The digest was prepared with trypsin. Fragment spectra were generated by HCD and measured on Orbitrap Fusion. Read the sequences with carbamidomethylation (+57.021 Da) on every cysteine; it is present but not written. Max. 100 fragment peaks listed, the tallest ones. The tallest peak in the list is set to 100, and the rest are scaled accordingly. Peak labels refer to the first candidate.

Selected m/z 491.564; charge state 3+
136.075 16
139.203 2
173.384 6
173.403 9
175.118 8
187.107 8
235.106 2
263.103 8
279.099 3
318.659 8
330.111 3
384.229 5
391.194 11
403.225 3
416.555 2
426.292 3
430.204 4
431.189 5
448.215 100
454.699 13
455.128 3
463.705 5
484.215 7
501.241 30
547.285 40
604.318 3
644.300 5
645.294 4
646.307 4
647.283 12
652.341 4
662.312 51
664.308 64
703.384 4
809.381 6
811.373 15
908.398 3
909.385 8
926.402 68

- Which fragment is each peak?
  175.118 y1 +R | 391.194 y3 +SE | 448.215 y4 +G | 547.285 y5 +V | 662.312 y6 +D | 809.381 y7 +F | 501.241 b4 | 664.308 b5 +Y | 811.373 b6 +F | 926.402 b7 +D | 463.705 b7++ | 430.204 y4-H2O | 431.189 y4-NH3 | 644.300 y6-H2O | 484.215 b4-NH3 | 647.283 b5-NH3 | 908.398 b7-H2O | 454.699 b7-H2O++ | 263.103 int FD | 279.099 int DY | 136.075 Imm-Y

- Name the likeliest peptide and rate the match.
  {"QRTDYFDVGSER": "high, 99%"}

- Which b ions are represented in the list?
  b4, b5, b6 and b7.

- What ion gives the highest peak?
  For m/z 448.215, the assignment is y4: the last 4 residues (GSER), charge 1+.